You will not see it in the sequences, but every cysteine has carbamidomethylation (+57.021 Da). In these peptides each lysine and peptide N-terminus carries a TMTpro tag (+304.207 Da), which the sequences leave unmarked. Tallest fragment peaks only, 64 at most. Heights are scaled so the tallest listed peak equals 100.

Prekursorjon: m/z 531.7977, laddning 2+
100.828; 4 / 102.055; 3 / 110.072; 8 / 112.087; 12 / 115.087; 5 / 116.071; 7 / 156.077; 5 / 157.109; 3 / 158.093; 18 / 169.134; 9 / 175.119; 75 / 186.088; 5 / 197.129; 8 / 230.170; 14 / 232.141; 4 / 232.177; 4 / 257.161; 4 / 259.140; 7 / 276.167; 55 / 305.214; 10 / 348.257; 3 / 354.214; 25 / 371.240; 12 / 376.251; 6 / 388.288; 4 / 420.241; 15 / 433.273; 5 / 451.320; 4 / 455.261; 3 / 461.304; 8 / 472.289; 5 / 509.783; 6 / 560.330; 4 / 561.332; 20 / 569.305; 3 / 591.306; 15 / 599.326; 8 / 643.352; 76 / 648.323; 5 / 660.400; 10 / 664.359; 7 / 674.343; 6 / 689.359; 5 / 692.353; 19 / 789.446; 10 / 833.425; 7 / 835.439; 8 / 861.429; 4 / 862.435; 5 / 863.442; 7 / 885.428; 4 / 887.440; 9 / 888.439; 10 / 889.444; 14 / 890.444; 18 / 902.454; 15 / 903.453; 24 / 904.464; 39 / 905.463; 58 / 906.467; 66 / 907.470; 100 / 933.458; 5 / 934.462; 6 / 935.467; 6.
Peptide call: DGNTPVR
Estimated confidence: 0.90
Monoisotopic mass: 1061.5790 Da; Precursor mass error: +1.7 ppm; Matched intensity: 32%; Bonds covered: 4 of 6; Observed mass: 1061.581 Da
Identified fragments: 175.119 -> y1, 371.240 -> y3, 472.289 -> y4, 643.352 -> y6, 420.241 -> b1, 591.306 -> b3, 692.353 -> b4, 157.109 -> y1-H2O, 158.093 -> y1-NH3, 257.161 -> y2-NH3, 354.214 -> y3-NH3, 455.261 -> y4-NH3, 569.305 -> y5-NH3, 674.343 -> b4-H2O, 664.359 -> a4, 112.087 -> imm(R-NH3), 305.214 -> cleaved tag

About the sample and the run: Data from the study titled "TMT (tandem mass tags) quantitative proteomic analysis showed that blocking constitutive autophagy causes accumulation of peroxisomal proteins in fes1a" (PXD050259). Derived from Arabidopsis thaliana. Protein cleavage by trypsin. How were the spectra acquired? On Q Exactive HF, using HCD.